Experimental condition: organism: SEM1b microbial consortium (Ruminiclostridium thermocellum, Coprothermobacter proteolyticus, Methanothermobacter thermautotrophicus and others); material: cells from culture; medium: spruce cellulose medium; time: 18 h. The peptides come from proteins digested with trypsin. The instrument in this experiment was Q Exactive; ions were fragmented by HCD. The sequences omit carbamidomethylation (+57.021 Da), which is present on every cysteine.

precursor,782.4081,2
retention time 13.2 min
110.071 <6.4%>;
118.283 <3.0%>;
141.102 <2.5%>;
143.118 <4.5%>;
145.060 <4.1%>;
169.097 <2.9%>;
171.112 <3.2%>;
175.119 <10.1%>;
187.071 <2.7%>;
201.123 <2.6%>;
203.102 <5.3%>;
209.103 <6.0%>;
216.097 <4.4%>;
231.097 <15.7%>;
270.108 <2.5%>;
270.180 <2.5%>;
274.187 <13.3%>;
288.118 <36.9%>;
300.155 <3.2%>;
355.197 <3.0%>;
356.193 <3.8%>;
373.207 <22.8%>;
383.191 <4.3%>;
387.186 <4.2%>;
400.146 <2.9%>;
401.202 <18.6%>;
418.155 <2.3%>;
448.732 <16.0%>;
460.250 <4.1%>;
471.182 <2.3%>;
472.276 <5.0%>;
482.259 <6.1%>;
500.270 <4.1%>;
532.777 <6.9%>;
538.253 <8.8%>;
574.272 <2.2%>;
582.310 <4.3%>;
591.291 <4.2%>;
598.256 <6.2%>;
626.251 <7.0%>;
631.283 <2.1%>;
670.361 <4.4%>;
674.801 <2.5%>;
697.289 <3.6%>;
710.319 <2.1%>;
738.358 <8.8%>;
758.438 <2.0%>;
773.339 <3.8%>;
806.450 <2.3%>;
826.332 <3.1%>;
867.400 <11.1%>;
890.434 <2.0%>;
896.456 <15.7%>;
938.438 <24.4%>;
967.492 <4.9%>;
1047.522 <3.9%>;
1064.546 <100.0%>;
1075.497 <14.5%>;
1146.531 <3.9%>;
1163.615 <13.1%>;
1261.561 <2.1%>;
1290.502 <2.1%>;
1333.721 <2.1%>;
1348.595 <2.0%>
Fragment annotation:
175.12 y1 +R
670.36 y6
896.46 y8 +PE
448.73 y8(2+)
967.49 y9 +A
1064.55 y10 +P
532.78 y10(2+)
1163.62 y11 +V
582.31 y11(2+)
1333.72 y13 +GI
231.10 b2 +TE
288.12 b3 +G
401.20 b4 +I
500.27 b5 +V
1047.52 y10-17
270.11 b3-18
383.19 b4-18
482.26 b5-18
203.10 a2
373.21 a4
472.28 a5
141.10 PA-28 internal
143.12 GI-28 internal
169.10 PA internal
171.11 GI internal
187.07 EG internal
209.10 HA internal
270.18 GIV internal
300.16 EGI internal
110.07 imm. H
Best hit: TEGIVPAPESSHAIR (very strong)
Mods: none | Calculated mass: 1562.8053 Da | Backbone bonds with an ion: 8 of 14 | Species: Acetivibrio thermocellus | Measured neutral mass: 1562.802 Da
Probable second peptide in the scan: SGASDAHAEFMGEVR, charge 2, m/z 782.35; its peaks: b2 145.06, b3 216.10, y2 274.19, b5 418.16, y4 460.25, y5 591.29, b7 626.25, b8 697.29, y6 738.36, b9 826.33, y7 867.40, y8 938.44, y9 1075.50, y10 1146.53, y11 1261.56, b13 1290.50, y12 1348.60